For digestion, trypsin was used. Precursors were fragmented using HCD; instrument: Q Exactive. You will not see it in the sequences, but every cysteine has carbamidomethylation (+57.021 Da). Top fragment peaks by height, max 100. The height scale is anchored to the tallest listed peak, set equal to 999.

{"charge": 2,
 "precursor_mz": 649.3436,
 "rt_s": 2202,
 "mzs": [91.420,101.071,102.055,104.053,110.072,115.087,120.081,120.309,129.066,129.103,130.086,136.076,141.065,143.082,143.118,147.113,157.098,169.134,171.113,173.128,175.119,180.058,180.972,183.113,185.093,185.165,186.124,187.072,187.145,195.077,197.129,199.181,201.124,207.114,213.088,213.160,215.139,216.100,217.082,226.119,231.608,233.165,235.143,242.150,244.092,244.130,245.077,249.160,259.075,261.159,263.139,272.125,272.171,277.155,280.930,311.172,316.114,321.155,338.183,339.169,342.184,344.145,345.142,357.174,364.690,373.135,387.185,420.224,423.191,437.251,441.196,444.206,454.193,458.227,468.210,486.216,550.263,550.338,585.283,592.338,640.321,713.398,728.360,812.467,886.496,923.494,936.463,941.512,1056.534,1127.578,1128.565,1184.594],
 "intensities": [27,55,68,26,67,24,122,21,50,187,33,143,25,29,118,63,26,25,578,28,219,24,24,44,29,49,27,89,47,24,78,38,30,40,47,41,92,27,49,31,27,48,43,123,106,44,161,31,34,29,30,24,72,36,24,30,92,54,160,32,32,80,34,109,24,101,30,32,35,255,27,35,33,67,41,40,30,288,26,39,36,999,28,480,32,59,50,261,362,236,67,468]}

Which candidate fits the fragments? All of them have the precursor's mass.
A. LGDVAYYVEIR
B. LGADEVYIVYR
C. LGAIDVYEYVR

The peptide is LGADEVYIVYR (B). Match counts for b and y ions: 4 for A, 15 for B and 7 for C.

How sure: 99%
Marked peaks:
int GA-CO 101.07
immonium E 102.06
int GA 129.07
immonium Y 136.08
a2 143.12
b2 171.11
y1 175.12
int IV-CO 185.17
int AD 187.07
int IV 213.16
int DE-CO 217.08
int VY-CO 235.14
b3 242.15
int GAD 244.09
int DE 245.08
int YI-CO 249.16
int VY 263.14
int YI 277.16
int ADE 316.11
y2-NH3 321.16
y2 338.18
b4-H2O 339.17
int DEV 344.15
b4 357.17
int GADE 373.14
y3-NH3 420.22
y3 437.25
a5 458.23
b5-H2O 468.21
b5 486.22
y4 550.34
b6 585.28
y5 713.40
y6 812.47
y7-H2O 923.49
y7 941.51
y8 1056.53
y9 1127.58
y10 1184.59